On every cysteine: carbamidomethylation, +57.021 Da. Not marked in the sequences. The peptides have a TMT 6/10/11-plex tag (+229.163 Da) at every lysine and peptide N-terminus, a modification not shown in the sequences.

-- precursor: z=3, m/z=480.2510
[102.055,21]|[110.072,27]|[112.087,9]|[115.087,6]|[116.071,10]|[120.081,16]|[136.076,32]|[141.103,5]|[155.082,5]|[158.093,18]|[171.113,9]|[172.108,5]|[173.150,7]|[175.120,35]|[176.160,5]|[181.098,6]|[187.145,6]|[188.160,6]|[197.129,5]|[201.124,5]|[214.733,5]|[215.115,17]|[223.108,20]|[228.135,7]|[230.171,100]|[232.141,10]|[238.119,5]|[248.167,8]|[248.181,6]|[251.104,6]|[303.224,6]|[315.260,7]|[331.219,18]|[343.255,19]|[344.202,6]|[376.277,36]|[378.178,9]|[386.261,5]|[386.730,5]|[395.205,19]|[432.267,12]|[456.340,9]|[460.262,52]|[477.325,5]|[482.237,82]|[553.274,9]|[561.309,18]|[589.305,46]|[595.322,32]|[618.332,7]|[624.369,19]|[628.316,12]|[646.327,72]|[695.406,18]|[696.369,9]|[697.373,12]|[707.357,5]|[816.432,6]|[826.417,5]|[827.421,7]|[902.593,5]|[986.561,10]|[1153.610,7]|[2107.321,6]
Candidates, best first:
1) TEEGPTLSYGR	confident, 99%
Error: +0.6 ppm | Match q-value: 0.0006 | From protein: Matrin-3 (MATR3, P43243) | Species: Homo sapiens | Residues the ladder does not order: none
Fragment assignments: y1 at 175.12 | y2 at 232.14 | y3 at 395.21 | y4 at 482.24 | y5 at 595.32 | y6 at 696.37 | b1 at 331.22 | b2 at 460.26 | b3 at 589.31 | b4 at 646.33 | y1-NH3 at 158.09 | y2-NH3 at 215.12 | y3-NH3 at 378.18 | b4-H2O at 628.32 | b6-H2O at 826.42 | a1 at 303.22 | a2 at 432.27 | a3 at 561.31 | a4 at 618.33 | GP internal at 155.08 | LS internal at 201.12 | SY-CO internal at 223.11 | SY internal at 251.10 | immonium E at 102.06 | immonium R-NH3 at 112.09 | immonium Y at 136.08 | whole tag at 230.17

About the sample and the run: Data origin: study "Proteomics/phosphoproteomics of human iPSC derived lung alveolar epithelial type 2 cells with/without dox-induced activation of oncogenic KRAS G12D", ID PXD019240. Taxonomy: Homo sapiens. Sample details: strain: iPSC line with NKX2-1 GFP and SFTPC tdTomato reporters; material: iPSC-derived alveolar epithelial type 2 cells; genotype: doxycycline-inducible KRAS G12D in AAVS1; extract: whole proteome; tmt mix: doxycycline vs vehicle. Cleaved with trypsin. The instrument used was Q Exactive HF-X. Charge deconvolution was applied to those fragments whose charge was readable.